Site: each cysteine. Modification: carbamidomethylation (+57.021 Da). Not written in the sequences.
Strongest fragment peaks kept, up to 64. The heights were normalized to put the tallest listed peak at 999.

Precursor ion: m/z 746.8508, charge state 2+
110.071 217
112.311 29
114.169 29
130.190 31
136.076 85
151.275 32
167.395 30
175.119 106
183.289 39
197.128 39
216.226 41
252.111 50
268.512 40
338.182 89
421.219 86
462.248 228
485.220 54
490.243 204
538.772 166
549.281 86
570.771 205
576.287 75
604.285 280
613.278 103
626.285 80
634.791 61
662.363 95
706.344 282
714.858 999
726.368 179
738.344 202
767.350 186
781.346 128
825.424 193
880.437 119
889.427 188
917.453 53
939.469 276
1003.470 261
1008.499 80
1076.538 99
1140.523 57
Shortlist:
1. (pyro)-QLQHNYIQM(ox)YR | 99%
Modified residues: cyclisation to pyroglutamate on the N-terminus and oxidation on M9
Elemental formula: C66H97N19O19S
Error: -3.9 ppm
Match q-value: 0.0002
Marked peaks:
- y1, 175.119
- y2, 338.182
- y3, 485.220
- y4, 613.278
- y5, 726.368
- y6, 889.427
- y7, 1003.470
- y8, 1140.523
- y8++, 570.771
- y9++, 634.791
- b4, 490.243
- b5, 604.285
- b6, 767.350
- b7, 880.437
- b8, 1008.499
- y3-CH4SO, 421.219
- y4-CH4SO, 549.281
- y5-CH4SO, 662.363
- y6-CH4SO, 825.424
- y7-CH4SO, 939.469
- y8-CH4SO, 1076.538
- y8-CH4SO++, 538.772
- y9-NH3++, 626.285
- a2, 197.128
- a4, 462.248
- a5, 576.287
- precursor-CH4SO++, 714.858
- precursor-NH3++, 738.344
- internal HN, 252.111
- H immonium, 110.071
- Y immonium, 136.076

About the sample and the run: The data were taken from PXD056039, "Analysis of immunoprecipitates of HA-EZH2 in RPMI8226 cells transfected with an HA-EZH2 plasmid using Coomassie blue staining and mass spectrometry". The analysed material came from Homo sapiens. Experimental condition: strain: RPMI8226; material: myeloma cell line immunoprecipitate; genotype: transfected with HA-EZH2 plasmid; treatment: anti-HA immunoprecipitation (bait HA-EZH2); extract: anti-HA immunoprecipitate, SDS-PAGE gel band, trypsin digest. Proteolytic enzyme: trypsin. Precursors were fragmented using HCD; instrument: LTQ Orbitrap.